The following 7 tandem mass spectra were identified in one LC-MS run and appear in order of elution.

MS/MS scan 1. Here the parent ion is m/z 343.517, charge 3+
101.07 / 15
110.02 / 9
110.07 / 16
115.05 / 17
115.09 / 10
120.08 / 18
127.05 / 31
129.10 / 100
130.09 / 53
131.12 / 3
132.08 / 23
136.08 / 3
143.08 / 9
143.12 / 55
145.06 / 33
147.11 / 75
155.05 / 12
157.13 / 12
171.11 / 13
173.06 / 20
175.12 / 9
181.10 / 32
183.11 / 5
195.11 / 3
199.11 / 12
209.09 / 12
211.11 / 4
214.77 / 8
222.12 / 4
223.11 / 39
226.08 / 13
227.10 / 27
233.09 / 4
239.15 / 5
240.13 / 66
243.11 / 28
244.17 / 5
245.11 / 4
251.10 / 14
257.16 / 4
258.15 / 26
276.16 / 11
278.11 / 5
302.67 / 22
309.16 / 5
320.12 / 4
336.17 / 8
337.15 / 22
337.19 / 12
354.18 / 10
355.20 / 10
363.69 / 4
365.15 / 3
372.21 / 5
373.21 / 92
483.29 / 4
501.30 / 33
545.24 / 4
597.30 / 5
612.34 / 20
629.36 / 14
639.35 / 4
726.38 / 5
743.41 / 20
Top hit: DGLNQKPEK
Posterior probability: 99%
Runners-up: none close
Elemental formula: C43H73N13O16 | Intensity explained: 47% | Cleavages seen: 7 of 8 | Neutral mass: 1027.529 Da
Peak assignments: y1-H2O at 129.10; y3 at 373.21; y1 at 147.11; y1-NH3 at 130.09; a2 at 145.06; y4 at 501.30; a3 at 258.15; y6 at 743.41; y5-NH3 at 612.34; b2 at 173.06; imm. Q at 101.07; y5 at 629.36; b2-H2O at 155.05; y2 at 276.16; y3-H2O at 355.20; y6^2+ at 372.21; y6-NH3 at 726.38; y6-NH3^2+ at 363.69; y4-H2O at 483.29

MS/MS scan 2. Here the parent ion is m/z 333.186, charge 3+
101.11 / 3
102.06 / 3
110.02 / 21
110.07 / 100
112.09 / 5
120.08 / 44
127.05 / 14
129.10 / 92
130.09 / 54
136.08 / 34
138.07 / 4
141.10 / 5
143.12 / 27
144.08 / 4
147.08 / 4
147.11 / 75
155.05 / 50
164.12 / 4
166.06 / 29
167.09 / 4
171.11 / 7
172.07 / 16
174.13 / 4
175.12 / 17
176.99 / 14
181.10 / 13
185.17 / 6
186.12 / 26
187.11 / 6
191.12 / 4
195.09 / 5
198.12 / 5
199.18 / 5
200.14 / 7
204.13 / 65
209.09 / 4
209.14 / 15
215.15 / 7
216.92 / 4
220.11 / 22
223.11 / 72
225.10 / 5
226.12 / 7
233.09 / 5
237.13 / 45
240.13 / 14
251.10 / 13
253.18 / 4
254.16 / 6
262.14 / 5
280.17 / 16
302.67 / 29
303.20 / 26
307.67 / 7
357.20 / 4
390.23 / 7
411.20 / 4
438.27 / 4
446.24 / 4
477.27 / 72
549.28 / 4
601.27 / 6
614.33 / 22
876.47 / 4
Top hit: NGIVHSSVGK
Posterior probability: 99%
Runners-up: none close
Elemental formula: C42H72N14O14 | Intensity explained: 60% | Cleavages seen: 8 of 9 | Neutral mass: 996.536 Da
Peak assignments: imm. H at 110.07; y1-H2O at 129.10; y1 at 147.11; y5 at 477.27; y2 at 204.13; y1-NH3 at 130.09; b2-NH3 at 155.05; int VH at 237.13; int GI-CO at 143.12; y2-H2O at 186.12; y3 at 303.20; y6 at 614.33; b2 at 172.07; int VH-CO at 209.14; y6^2+ at 307.67; int GI at 171.11; y4 at 390.23; y2-NH3 at 187.11; int HS at 225.10; a2 at 144.08; y7^2+ at 357.20; int VHSS at 411.20; imm. K at 101.11

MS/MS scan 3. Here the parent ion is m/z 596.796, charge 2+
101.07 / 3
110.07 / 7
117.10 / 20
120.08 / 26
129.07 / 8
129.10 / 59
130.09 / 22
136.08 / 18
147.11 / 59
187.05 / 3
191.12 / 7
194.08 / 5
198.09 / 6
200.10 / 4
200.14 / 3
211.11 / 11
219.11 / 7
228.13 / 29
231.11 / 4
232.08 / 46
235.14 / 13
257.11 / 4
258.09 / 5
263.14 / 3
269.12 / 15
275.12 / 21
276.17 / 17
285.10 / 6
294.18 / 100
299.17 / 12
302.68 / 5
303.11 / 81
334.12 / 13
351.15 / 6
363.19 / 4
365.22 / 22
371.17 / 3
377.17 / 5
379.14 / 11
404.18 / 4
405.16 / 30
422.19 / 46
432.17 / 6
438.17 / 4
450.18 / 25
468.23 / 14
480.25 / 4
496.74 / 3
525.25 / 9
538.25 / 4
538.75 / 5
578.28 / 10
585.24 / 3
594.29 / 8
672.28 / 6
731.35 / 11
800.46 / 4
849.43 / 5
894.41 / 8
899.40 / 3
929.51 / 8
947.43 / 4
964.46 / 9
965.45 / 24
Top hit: LNAYHNGEFK
Posterior probability: 90%
Runners-up: none close
Elemental formula: C54H77N15O16 | Intensity explained: 46% | Cleavages seen: 7 of 9 | Neutral mass: 1191.577 Da
Peak assignments: y2 at 294.18; y1 at 147.11; y1-H2O at 129.10; b2 at 228.13; imm. F at 120.08; y8 at 965.45; y1-NH3 at 130.09; imm. Y at 136.08; y2-H2O at 276.17; b3 at 299.17; y6 at 731.35; b2-NH3 at 211.11; y5 at 594.29; y7 at 894.41; imm. H at 110.07; b7-NH3^2+ at 377.17; int HNGE at 438.17; y8-H2O at 947.43; y4 at 480.25; a2 at 200.14; b8 at 899.40

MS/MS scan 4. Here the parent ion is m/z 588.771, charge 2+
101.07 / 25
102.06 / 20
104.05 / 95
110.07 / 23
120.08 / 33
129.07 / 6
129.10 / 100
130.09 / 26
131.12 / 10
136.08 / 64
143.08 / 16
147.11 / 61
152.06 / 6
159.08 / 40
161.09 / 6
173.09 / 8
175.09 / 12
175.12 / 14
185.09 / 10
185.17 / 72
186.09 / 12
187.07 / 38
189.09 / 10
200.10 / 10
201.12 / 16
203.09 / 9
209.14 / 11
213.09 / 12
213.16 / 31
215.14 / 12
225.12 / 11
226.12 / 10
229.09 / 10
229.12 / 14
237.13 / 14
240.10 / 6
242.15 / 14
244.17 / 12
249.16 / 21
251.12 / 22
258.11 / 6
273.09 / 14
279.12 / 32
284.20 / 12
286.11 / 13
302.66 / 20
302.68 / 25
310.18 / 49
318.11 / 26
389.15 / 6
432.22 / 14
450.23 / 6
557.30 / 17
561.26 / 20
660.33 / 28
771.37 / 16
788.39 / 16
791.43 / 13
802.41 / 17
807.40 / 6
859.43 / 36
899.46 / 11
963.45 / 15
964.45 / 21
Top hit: DAMAQVENGNK
Posterior probability: 99%
Runners-up: none close
Elemental formula: C46H77N15O19S | Intensity explained: 42% | Cleavages seen: 7 of 10 | Neutral mass: 1175.527 Da
Peak assignments: y1-H2O at 129.10; imm. M at 104.05; y1 at 147.11; a2 at 159.08; b2 at 187.07; y8 at 859.43; y6 at 660.33; b3 at 318.11; y1-NH3 at 130.09; imm. Q at 101.07; y5 at 561.26; imm. E at 102.06; y7-NH3 at 771.37; y7 at 788.39; y4 at 432.22; int NGN at 286.11; b4 at 389.15

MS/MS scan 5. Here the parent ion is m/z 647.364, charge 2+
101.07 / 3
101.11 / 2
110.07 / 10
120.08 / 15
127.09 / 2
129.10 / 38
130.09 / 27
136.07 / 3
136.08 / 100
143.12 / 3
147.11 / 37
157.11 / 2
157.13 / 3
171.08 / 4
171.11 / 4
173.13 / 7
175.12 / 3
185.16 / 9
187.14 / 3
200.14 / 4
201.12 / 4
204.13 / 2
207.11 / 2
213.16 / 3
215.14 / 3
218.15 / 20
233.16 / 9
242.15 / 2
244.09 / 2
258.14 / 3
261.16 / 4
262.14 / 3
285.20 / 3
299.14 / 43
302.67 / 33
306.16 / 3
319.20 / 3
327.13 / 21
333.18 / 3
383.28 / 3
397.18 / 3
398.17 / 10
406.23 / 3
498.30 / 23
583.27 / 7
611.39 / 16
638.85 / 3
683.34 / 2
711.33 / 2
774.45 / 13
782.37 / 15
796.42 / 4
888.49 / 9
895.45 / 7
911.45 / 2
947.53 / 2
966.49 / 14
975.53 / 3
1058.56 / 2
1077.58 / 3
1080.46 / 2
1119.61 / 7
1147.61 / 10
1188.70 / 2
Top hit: RLIDIYNSTAK
Posterior probability: 99%
Runners-up: none close
Elemental formula: C57H96N16O18 | Intensity explained: 55% | Cleavages seen: 8 of 10 | Neutral mass: 1292.713 Da
Peak assignments: imm. Y at 136.08; y1-H2O at 129.10; y1 at 147.11; y1-NH3 at 130.09; b4 at 498.30; y2 at 218.15; b5 at 611.39; b6 at 774.45; b10 at 1147.61; b7 at 888.49; y10-H2O at 1119.61; y2-H2O at 200.14; y7 at 796.42; y2-NH3 at 201.12; parent-NH3^2+ at 638.85; y4 at 406.23; b3 at 383.28; b8 at 975.53; y3 at 319.20; imm. K at 101.11; y6 at 683.34; b9-H2O at 1058.56; a8 at 947.53; y8 at 911.45

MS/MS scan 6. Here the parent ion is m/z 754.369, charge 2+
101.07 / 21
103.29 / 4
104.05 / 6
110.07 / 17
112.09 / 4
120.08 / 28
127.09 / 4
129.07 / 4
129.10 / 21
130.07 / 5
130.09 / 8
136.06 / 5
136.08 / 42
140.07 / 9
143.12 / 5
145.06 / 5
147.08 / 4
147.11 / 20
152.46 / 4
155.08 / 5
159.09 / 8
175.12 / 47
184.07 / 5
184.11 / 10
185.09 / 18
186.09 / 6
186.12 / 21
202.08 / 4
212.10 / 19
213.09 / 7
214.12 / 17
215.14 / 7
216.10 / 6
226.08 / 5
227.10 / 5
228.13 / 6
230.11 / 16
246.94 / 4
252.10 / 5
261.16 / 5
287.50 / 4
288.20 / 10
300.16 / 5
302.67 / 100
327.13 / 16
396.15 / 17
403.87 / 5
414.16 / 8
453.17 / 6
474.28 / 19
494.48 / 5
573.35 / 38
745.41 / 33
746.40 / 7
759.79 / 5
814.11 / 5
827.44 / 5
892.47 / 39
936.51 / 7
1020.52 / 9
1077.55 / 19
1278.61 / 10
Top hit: QTGGSGQFGDVWIR
Posterior probability: 99%
Runners-up: none close
Elemental formula: C66H98N20O21 | Intensity explained: 46% | Cleavages seen: 9 of 13 | Neutral mass: 1506.723 Da
Peak assignments: y1 at 175.12; y7 at 892.47; y4 at 573.35; y6 at 745.41; imm. F at 120.08; a1 at 101.07; y3 at 474.28; y9 at 1077.55; b2-H2O at 212.10; b2 at 230.11; b4-NH3 at 327.13; y12 at 1278.61; y2 at 288.20; y8 at 1020.52; imm. W at 159.09; b5-NH3 at 414.16; b2-NH3 at 213.09; int TGG at 216.10; int GQ at 186.09; int GGS-H2O at 184.07; int GS at 145.06; int GGS at 202.08; imm. R-NH3 at 112.09

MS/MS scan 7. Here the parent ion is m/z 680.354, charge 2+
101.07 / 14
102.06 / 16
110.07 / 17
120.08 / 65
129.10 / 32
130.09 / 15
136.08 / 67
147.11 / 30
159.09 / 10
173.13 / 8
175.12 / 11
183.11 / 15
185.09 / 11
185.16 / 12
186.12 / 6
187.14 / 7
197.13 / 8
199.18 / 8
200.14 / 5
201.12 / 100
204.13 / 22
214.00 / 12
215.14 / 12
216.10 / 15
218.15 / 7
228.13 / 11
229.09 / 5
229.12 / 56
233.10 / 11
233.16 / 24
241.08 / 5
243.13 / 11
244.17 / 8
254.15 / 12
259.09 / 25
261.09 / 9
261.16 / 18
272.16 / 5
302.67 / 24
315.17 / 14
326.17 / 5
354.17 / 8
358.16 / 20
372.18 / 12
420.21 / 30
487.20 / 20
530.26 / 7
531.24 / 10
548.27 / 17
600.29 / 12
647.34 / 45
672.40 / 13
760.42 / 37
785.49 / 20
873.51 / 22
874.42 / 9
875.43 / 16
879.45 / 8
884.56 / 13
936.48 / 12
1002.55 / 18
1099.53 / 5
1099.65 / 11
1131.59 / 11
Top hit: DLEELLVQSEGK
Posterior probability: 99%
Runners-up: none close
Elemental formula: C58H98N14O23 | Intensity explained: 58% | Cleavages seen: 9 of 11 | Neutral mass: 1358.693 Da
Peak assignments: a2 at 201.12; b2 at 229.12; y6 at 647.34; y7 at 760.42; y1-H2O at 129.10; y1 at 147.11; y4 at 420.21; int EE at 259.09; y2 at 204.13; y8 at 873.51; b4 at 487.20; b3 at 358.16; y9 at 1002.55; y5 at 548.27; imm. E at 102.06; int QS at 216.10; y1-NH3 at 130.09; imm. Q at 101.07; y3-H2O at 315.17; int LE-CO at 215.14; int LEE at 372.18; b5 at 600.29; int VQ at 228.13; int LE at 243.13; y10 at 1131.59; y5-NH3 at 531.24; int LEE-H2O at 354.17; y5-H2O at 530.26; y2-H2O at 186.12; int EE-H2O at 241.08; int VQ-CO at 200.14

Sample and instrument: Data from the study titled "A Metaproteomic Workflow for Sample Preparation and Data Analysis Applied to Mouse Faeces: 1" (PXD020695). Methodological study of metaproteomics on mouse faeces, assessing sample preparation (with or without low speed centrifugation to remove debris) and data analysis strategies such as metagenome-derived versus single-organism databases and one- versus two-step searches. Metaproteome results are compared with metagenome taxonomy and function. Experimental condition: organism: mouse gut metagenome; material: faeces. The proteins underwent trypsin digestion. Instrument and fragmentation method: Q Exactive HF, HCD.